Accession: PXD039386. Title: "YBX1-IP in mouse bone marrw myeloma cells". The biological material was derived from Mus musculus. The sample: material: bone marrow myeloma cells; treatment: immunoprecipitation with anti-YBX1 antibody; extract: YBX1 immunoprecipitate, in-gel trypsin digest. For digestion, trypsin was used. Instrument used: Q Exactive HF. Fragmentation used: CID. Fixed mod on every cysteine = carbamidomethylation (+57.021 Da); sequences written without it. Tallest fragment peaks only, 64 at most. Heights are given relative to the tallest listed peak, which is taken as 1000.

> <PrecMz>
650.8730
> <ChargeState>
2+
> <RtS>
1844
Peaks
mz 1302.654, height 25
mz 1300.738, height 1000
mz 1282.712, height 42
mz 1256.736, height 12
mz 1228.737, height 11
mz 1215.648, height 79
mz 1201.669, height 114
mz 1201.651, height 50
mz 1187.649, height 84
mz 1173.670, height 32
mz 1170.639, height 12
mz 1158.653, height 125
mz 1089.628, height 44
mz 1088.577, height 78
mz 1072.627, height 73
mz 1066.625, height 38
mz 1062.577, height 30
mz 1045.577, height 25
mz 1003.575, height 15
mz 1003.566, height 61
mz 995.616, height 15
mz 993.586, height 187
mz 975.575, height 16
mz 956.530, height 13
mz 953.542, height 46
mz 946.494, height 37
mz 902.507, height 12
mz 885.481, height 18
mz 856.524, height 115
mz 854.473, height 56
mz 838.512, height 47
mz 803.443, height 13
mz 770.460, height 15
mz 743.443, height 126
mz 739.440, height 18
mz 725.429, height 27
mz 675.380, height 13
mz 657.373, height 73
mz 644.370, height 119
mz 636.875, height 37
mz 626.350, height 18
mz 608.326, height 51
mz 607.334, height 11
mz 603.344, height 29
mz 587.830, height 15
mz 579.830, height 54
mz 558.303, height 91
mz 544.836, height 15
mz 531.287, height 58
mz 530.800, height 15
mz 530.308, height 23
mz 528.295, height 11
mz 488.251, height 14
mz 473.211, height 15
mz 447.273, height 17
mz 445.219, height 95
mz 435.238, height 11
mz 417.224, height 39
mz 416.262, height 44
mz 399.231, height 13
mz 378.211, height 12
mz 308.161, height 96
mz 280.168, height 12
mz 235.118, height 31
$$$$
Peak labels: 1300.738 = parent | 993.586 = y8 | 743.443 = y6 | 644.370 = y5 | 856.524 = y7 | 308.161 = b3 | 445.219 = b4 | 558.303 = b5 | 1187.649 = y10 | 657.373 = b6 | 1072.627 = y9-H2O | 531.287 = y4 | 838.512 = y7-H2O | 416.262 = y3 | 417.224 = a4 | 725.429 = y6-H2O | 530.308 = a5 | 885.481 = b8 | 447.273 = int. PHLV | 975.575 = y8-H2O | 770.460 = b7 | 399.231 = y3-NH3 | 675.380 = int. PHLVLD | 1170.639 = y10-NH3 | 280.168 = a3
Sequence: LD(-h2o)PHLVLDQLR [70%] / something unlisted [30%]